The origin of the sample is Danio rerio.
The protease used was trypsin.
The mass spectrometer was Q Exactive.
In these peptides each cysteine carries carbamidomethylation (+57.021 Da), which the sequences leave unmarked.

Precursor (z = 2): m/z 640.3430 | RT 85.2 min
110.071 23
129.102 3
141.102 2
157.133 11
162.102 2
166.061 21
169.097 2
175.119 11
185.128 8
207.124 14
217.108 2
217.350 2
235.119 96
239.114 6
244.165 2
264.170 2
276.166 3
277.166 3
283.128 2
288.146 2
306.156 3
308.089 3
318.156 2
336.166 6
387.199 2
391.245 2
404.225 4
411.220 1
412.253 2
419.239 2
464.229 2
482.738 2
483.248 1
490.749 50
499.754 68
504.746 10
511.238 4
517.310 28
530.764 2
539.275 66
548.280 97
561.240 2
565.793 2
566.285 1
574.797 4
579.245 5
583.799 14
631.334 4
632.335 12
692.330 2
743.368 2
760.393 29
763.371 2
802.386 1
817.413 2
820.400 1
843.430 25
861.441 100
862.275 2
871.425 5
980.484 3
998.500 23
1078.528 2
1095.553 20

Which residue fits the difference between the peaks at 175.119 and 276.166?
The two peaks differ by 101.047; this matches threonine (T), residue mass 101.048.

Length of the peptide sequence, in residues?
11 residues.

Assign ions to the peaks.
{"175.119": "y1 +R", "276.166": "y2 +T", "404.225": "y3 +Q", "517.310": "y4 +L", "632.335": "y5 +D", "760.393": "y6 +Q", "861.441": "y7 +T", "998.500": "y8 +H", "499.754": "y8++", "1095.553": "y9 +P", "548.280": "y9++", "583.799": "y10++ +A", "185.128": "b2 +IA", "419.239": "b4 +PH", "763.371": "b7 +TQD", "387.199": "y3-NH3", "743.368": "y6-NH3", "843.430": "y7-H2O", "980.484": "y8-H2O", "490.749": "y8-H2O++", "1078.528": "y9-NH3", "539.275": "y9-H2O++", "574.797": "y10-H2O++", "264.170": "b3-H2O", "157.133": "a2", "391.245": "a4", "631.334": "parent-H2O++", "141.102": "int. AP-CO", "169.097": "int. AP", "207.124": "int. PH-CO", "235.119": "int. PH", "239.114": "int. HT", "306.156": "int. APH", "318.156": "int. PHT-H2O", "336.166": "int. PHT", "692.330": "int. PHTQDL", "110.071": "imm. H"}

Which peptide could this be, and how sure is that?
IAPHTQDLQTR
How sure: 99%
Competing matches: none

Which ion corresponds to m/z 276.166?
That peak, m/z 276.166, is y2: the last 2 residues (TR), charge 1+.

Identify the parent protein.
Apolipoprotein A-Ia (apoa1a, O42363), residues 227 to 237.